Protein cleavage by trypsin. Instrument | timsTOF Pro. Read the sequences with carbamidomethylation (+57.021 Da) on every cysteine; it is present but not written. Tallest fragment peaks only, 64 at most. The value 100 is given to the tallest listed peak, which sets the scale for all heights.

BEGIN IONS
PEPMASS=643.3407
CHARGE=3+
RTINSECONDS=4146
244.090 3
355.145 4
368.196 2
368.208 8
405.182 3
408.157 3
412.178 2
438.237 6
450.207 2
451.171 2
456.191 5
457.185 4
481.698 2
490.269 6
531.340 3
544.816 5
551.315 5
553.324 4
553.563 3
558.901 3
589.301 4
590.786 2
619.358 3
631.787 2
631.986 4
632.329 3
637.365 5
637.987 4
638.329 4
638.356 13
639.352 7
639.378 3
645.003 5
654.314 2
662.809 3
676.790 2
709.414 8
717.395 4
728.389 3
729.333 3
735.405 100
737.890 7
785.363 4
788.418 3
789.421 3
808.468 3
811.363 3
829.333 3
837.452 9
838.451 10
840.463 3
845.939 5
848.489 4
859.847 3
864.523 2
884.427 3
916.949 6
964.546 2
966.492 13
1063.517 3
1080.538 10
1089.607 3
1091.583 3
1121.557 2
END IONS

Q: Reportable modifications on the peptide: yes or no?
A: No modification to report.

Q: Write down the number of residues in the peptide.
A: A total of 17 residues.

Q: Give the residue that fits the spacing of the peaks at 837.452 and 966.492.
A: A difference of 129.040 is observed; it matches glutamate (E), residue mass 129.043.

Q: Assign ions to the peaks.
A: 368.21 y7 2+ | 438.24 y4 | 551.32 y5 | 589.30 int(PSLGYA) | 619.36 b5-H2O | 637.37 b5 | 638.36 y6 | 717.40 y7-H2O | 735.41 y7 | 837.45 b7 | 848.49 y8 | 966.49 b8 | 1063.52 b9-NH3 | 1080.54 b9 | 1091.58 y10

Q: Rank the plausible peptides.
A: KIFTFAEENLPSLGYAK
How sure: 99%
Next best: none found

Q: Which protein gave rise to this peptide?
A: Tyrosine--tRNA ligase (EDS130_LOCUS6601, A0A813V5B7, Adineta ricciae), residues 708 to 724 (shared; other genes: 10).

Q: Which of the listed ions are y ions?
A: y4, y5, y6, y7, y8 and y10.